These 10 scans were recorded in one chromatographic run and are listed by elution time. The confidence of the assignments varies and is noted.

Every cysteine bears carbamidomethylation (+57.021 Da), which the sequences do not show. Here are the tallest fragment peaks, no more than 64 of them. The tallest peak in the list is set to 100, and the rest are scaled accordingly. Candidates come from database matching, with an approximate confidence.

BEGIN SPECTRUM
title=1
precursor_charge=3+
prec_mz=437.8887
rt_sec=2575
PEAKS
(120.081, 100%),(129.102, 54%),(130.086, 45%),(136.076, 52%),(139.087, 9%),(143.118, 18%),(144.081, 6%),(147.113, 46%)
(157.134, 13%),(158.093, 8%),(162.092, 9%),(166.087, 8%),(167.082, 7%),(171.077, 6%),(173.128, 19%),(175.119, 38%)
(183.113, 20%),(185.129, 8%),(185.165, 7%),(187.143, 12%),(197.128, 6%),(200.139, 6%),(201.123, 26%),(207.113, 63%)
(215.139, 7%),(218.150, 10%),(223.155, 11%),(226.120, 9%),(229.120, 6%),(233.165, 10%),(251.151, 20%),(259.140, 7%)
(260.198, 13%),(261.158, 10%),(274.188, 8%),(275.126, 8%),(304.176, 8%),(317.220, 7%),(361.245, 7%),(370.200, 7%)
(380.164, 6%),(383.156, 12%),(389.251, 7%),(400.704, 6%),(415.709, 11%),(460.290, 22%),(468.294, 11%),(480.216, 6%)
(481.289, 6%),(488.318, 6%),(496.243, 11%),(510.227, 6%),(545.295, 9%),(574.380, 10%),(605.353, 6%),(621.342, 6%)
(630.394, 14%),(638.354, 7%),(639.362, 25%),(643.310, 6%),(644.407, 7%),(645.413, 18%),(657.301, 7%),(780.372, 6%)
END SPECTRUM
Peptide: not identified

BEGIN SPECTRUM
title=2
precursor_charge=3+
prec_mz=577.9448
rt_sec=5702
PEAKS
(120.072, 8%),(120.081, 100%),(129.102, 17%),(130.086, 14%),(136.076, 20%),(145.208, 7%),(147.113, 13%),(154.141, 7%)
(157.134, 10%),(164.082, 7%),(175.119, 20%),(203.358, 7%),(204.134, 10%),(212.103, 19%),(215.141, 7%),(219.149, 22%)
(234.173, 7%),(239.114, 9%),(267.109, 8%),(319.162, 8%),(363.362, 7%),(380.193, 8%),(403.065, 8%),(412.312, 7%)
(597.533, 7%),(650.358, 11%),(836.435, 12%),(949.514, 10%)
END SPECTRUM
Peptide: not identified

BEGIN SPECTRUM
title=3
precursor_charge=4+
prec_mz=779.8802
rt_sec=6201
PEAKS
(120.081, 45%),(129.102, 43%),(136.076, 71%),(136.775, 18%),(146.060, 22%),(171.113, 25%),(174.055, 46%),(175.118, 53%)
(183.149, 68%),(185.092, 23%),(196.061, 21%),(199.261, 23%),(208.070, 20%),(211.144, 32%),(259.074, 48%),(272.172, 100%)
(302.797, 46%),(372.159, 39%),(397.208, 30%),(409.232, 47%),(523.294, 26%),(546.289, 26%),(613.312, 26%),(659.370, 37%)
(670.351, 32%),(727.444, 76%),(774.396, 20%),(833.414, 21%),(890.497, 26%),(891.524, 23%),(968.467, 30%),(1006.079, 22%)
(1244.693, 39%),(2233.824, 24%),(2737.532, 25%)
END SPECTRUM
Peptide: no peptide assigned

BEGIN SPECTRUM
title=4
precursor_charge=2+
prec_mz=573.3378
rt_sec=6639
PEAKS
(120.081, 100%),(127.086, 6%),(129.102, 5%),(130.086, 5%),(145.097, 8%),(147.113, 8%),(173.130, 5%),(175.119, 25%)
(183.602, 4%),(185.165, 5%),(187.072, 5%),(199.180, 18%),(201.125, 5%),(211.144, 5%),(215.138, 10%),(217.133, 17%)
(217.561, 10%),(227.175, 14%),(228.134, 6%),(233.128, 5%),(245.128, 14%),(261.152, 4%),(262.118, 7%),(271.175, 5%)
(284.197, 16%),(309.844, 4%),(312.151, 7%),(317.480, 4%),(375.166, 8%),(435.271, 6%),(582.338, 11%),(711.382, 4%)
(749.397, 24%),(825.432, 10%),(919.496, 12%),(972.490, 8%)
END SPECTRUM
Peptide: ILGLPYNLSR
ID confidence: 70%
Peak labels: 175.119 [y1] | 199.180 [a2] | 227.175 [b2] | 245.128 [y2-NH3] | 284.197 [b3] | 375.166 [int. PYN] | 749.397 [y6] | 919.496 [y8]

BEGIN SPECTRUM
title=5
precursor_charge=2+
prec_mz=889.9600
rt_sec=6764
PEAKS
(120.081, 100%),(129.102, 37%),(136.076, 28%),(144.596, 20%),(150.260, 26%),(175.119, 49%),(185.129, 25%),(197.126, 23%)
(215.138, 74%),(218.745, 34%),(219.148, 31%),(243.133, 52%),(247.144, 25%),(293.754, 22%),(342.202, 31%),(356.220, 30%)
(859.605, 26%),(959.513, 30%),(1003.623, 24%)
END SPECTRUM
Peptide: not identified

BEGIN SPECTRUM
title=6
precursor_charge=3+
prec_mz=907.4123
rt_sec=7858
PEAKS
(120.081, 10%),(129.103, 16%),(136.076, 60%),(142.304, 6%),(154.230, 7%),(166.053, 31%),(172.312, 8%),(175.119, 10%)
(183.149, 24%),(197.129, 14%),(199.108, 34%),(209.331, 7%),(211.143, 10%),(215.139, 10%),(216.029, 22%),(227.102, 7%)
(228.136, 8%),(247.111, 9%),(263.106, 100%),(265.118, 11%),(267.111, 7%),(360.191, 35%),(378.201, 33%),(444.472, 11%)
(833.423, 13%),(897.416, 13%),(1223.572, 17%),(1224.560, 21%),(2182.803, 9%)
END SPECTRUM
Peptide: no peptide assigned

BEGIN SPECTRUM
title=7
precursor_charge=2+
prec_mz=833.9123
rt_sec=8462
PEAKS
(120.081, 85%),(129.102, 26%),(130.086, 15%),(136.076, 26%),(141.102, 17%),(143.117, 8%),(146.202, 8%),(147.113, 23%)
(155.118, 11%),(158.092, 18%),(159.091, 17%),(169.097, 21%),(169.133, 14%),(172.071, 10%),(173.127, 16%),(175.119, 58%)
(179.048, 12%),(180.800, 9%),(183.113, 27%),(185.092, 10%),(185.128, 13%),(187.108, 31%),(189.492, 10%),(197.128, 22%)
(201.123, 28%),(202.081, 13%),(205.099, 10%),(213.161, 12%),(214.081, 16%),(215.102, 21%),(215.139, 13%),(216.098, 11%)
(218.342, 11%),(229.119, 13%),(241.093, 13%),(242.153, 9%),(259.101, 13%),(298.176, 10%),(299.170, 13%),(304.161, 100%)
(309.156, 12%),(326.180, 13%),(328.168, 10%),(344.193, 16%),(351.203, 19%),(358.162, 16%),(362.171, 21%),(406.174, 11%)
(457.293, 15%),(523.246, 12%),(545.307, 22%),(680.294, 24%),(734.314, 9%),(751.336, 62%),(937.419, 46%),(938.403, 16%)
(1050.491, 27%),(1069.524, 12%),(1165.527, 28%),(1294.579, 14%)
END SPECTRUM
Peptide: no confident match
Part of the spectrum fits: GGGSLEDLWAFNDER (2+), giving 172.071 [b3] | 175.119 [y1] | 259.101 [b4] | 304.161 [y2] | 751.336 [y6] | 937.419 [y7] | 1165.527 [y9]

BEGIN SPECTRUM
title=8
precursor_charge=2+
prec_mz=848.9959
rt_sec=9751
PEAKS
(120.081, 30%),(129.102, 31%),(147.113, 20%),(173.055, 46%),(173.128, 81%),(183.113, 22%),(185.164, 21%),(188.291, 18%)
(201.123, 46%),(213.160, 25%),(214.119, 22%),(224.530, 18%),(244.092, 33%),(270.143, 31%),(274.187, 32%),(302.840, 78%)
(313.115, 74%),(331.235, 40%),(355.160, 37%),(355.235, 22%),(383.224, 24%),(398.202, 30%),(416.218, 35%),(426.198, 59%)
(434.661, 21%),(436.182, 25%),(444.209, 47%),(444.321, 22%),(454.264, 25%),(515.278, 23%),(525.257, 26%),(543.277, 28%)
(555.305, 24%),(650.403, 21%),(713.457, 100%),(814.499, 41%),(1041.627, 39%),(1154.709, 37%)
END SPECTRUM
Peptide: not identified

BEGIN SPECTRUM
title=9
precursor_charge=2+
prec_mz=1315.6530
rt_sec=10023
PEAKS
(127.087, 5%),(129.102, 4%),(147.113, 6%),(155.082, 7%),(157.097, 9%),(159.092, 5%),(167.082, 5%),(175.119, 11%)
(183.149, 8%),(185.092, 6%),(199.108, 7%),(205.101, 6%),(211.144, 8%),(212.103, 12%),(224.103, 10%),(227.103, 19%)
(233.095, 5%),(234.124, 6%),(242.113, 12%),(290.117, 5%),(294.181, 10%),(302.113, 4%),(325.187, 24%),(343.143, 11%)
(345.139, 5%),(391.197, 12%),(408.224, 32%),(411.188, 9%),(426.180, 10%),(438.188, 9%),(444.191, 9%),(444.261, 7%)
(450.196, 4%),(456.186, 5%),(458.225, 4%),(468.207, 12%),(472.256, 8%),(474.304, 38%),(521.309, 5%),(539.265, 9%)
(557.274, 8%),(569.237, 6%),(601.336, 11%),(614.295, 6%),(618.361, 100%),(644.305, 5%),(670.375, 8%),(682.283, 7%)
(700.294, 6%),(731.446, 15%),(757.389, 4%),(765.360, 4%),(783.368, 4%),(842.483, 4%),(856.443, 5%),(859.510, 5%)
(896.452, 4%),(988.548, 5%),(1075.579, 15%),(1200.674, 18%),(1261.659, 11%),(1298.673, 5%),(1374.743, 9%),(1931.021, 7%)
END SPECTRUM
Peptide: no reliable match

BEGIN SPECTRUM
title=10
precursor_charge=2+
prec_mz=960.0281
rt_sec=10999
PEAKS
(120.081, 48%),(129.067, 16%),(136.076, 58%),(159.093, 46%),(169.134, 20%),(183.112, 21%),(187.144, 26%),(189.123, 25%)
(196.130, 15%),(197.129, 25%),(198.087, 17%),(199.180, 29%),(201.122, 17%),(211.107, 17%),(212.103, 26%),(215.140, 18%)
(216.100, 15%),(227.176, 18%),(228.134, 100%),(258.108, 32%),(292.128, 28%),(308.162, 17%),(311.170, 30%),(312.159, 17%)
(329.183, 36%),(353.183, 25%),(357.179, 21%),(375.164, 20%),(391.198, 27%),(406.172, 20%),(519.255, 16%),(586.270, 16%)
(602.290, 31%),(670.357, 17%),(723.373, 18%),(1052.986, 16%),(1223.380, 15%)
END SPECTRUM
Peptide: LNYQTLSIVEQLNTLLG
ID confidence: 80%
Peak labels: 136.076 [Y immonium] | 189.123 [y2] | 211.107 [b2-NH3] | 228.134 [b2] | 311.170 [int. LNT-H2O] | 329.183 [int. LNT] | 357.179 [int. VEQ] | 391.198 [b3] | 406.172 [int. NYQ] | 519.255 [b4] | 602.290 [b5-H2O]

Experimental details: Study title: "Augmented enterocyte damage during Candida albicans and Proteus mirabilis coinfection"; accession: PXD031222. The study's record names Candida albicans and Proteus mirabilis HI4320. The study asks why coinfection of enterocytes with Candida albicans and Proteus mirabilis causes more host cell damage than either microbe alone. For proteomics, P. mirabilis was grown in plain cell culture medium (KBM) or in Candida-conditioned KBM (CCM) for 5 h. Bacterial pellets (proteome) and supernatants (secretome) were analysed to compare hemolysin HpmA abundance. Experimental condition: strain: HI4320; medium: KBM cell culture medium; treatment: none (unconditioned medium); time: 5 h. The peptides result from digestion with trypsin. MS instrument: Q Exactive HF.